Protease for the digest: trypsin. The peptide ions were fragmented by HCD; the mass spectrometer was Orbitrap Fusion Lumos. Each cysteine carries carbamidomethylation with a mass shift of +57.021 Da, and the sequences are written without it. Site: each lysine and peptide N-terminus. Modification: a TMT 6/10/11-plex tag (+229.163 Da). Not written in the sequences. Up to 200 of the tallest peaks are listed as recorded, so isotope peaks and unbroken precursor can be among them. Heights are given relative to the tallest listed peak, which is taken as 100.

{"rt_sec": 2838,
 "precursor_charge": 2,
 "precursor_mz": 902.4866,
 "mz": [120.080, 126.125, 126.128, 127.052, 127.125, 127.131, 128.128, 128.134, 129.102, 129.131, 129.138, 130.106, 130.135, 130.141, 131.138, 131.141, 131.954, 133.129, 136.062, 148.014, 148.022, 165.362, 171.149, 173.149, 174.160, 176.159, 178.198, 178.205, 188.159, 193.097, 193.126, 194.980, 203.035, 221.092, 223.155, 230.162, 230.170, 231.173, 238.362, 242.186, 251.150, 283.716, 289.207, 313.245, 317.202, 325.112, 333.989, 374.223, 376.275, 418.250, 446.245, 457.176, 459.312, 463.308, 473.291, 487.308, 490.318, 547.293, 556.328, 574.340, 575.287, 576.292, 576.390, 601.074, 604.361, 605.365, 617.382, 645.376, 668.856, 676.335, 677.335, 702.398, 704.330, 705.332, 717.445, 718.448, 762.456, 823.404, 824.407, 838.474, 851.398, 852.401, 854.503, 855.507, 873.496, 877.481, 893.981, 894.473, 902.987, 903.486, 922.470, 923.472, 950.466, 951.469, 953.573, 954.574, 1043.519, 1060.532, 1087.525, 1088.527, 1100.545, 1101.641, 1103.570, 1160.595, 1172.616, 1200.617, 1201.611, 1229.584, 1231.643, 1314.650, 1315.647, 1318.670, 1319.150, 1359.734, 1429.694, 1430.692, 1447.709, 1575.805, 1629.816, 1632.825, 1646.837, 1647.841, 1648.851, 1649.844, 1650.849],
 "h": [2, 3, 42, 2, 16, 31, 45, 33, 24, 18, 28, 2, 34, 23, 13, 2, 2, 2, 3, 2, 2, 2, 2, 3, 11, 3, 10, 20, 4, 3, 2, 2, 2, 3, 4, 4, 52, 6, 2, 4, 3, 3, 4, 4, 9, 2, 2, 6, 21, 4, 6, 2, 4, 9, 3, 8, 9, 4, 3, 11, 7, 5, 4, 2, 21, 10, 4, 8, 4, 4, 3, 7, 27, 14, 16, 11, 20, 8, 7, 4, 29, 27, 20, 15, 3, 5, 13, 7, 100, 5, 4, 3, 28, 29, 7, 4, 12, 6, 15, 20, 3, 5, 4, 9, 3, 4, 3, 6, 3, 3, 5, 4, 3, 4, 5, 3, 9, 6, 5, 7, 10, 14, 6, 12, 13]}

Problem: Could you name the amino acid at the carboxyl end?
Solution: K = lysine.

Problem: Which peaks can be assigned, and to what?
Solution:
F immonium	120.080
tag reporter	126.125
tag reporter	126.128
tag reporter	127.125
tag reporter	127.131
tag reporter	128.128
tag reporter	128.134
tag reporter	129.131
tag reporter	129.138
tag reporter	130.135
tag reporter	130.141
tag reporter	131.138
tag reporter	131.141
intact tag	230.170
intact tag M+1	231.173
a(1)	289.207
b(1)	317.202
y(1)	376.275
a(2)	418.250
b(2)	446.245
y(2)-NH3	473.291
y(2)	490.318
a(3)	547.293
b(3)	575.287
b(3) M+1	576.292
y(3)	604.361
y(3) M+1	605.365
a(4)	676.335
a(4) M+1	677.335
b(4)	704.330
b(4) M+1	705.332
y(4)	717.445
y(4) M+1	718.448
a(5)	823.404
a(5) M+1	824.407
b(5)	851.398
b(5) M+1	852.401
y(5)	854.503
y(5) M+1	855.507
a(6)	922.470
a(6) M+1	923.472
b(6)	950.466
b(6) M+1	951.469
y(6)	953.573
y(6) M+1	954.574
b(7)	1087.525
b(7) M+1	1088.527
a(8)	1172.616
b(8)	1200.617
b(8) M+1	1201.611
b(9)	1314.650

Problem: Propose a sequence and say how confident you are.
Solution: SEEEFVHINNK (99%)

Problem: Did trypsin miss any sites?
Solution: Count: 0.